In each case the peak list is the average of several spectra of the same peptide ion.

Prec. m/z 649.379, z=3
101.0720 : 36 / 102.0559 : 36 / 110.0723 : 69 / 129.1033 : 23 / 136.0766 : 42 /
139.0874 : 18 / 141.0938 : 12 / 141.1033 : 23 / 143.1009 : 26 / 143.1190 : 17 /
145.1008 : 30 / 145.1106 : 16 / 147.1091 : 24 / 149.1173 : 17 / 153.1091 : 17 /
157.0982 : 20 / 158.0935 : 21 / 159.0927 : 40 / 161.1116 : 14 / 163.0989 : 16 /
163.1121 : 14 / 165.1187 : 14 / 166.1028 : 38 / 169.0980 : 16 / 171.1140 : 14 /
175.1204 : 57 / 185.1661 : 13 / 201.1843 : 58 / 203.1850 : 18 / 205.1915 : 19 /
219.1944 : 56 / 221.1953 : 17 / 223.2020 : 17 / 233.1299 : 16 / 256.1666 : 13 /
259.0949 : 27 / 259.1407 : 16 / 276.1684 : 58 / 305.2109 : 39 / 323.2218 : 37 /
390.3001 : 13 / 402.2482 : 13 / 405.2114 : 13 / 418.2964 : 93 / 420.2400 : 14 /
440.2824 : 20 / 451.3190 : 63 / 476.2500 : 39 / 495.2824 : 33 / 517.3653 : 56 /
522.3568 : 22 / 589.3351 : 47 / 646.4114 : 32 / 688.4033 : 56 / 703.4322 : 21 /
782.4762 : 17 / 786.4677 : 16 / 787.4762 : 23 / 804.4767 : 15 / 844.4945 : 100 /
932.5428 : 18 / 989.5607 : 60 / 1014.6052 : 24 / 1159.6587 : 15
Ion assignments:
101.0720 immonium Q
102.0559 immonium E
129.1033 internal GV-CO
143.1190 internal GI-CO
157.0982 internal GV
158.0935 y(1)-NH3
171.1140 internal GI
175.1204 y(1)
256.1666 internal GVV
259.1407 y(2)-NH3
276.1684 y(2)
305.2109 intact tag
390.3001 a(1)
405.2114 y(3)
418.2964 b(1)
476.2500 y(4)
517.3653 b(2)
589.3351 y(5)
646.4114 b(3)
688.4033 y(6)
703.4322 b(4)
786.4677 b(5)-H2O
787.4762 y(7)
804.4767 b(5)
844.4945 y(8)
932.5428 b(6)
989.5607 b(7)
1014.6052 y(10)
1159.6587 b(9)
Likeliest peptide: [iTRAQ8plex]-LVEGTQGIGVVLAETR
Estimated probability: 99%
Other possibilities: nothing close
Mods: an iTRAQ 8-plex tag on the N-terminus
Chemical formula: C78[13C]7H148N23[15N]O27
Explained intensity: 52%
Protein match: Ribosomal protein bS6--L-glutamate ligase (rimK, P0C0U4)
Species: Escherichia coli

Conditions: Species of origin: Escherichia coli. Peptides were fragmented with HCD.